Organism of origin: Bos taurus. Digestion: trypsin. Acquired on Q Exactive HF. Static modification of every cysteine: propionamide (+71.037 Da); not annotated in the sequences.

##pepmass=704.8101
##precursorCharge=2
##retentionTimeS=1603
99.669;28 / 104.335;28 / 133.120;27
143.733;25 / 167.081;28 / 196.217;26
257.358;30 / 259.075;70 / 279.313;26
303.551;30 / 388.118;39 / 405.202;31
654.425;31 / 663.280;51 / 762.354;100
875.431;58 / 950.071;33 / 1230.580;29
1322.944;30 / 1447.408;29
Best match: EM[Oxidation]EQIVEEEEK (high)
Mass error: -1.3 ppm | Cleavages seen: 4 of 10 | Protein: Harmonin (USH1C, Q3MHQ0) | Position in protein: 359-369 | Taxon: Bos taurus | Neutral mass: 1407.606 Da
Identified fragments: y3+ at 405.202, y5+ at 663.280, y6+ at 762.354, y7+ at 875.431, b2-H2O+ at 259.075, b3-H2O+ at 388.118